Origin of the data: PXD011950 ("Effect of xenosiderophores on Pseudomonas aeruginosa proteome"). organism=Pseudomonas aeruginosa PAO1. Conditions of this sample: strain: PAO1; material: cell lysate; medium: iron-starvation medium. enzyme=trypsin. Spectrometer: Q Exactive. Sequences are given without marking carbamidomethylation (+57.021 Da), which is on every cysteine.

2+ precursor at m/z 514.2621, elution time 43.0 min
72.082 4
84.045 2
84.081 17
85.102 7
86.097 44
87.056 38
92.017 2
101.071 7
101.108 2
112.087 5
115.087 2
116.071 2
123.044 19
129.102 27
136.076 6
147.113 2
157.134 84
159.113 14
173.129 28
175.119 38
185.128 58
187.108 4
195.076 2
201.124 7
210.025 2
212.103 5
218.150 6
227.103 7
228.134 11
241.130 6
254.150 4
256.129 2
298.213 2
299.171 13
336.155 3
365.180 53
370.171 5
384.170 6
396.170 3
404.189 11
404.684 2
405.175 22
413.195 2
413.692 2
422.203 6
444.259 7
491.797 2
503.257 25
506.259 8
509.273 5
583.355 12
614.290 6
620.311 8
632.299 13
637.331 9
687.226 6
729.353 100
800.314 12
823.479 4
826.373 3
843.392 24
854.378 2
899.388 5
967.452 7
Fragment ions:
y1: 175.12
y3: 404.19
y4: 503.26
y5: 632.30
y6: 729.35
y6++: 365.18
y7: 843.39
y7++: 422.20
b2: 185.13
b3: 299.17
y5-H2O: 614.29
y7-NH3: 826.37
y7-H2O++: 413.20
y7-NH3++: 413.69
a2: 157.13
int. NP: 212.10
int. PE: 227.10
int. LN: 228.13
imm V: 72.08
imm E-H2O: 84.05
imm L/I: 86.10
imm N: 87.06
imm R-NH3: 112.09
ID: ALNPEVNDR - 0.99
Formula: C42H70N14O16
Precursor error: +0.2 ppm
Organism: Pseudomonas aeruginosa
Precursor neutral mass: 1026.510 Da